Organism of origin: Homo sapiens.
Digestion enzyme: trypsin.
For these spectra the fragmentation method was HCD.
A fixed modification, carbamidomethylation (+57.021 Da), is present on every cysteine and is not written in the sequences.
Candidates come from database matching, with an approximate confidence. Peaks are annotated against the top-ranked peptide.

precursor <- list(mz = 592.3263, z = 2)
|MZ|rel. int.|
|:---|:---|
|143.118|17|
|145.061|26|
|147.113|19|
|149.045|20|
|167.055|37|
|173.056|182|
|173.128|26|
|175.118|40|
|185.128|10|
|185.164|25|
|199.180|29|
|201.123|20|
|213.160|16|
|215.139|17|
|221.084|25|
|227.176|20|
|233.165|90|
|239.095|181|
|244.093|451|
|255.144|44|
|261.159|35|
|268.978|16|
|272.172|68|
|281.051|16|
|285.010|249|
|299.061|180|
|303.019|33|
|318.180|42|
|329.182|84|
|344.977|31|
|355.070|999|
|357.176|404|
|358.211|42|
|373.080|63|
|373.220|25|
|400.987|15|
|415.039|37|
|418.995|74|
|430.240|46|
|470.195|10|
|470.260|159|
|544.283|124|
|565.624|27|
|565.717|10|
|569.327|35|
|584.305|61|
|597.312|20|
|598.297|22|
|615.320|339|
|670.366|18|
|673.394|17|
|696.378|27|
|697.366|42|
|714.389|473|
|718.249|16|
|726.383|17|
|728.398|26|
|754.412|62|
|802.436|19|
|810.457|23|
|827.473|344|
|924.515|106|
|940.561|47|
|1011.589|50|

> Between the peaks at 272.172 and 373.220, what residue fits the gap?
The step is 101.048; threonine (T) has residue mass 101.048 and matches it.

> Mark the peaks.
  175.118 y1
  272.172 y2
  373.220 y3
  430.240 y4
  544.283 y5
  615.320 y6
  714.389 y7
  827.473 y8
  940.561 y9
  1011.589 y10
  173.056 b1
  244.093 b2
  357.176 b3
  470.260 b4
  569.327 b5
  754.412 b7
  255.144 y2-17
  597.312 y6-18
  598.297 y6-17
  696.378 y7-18
  697.366 y7-17
  145.061 a1
  329.182 a3
  185.128 internal AL
  185.164 internal LV-28
  199.180 internal LL-28
  213.160 internal LV
  227.176 internal LL

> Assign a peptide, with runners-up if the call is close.
- [+43.0058]-EALLVANGTPR (99%)

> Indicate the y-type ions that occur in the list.
y1, y2, y3, y4, y5, y6, y7, y8, y9 and y10.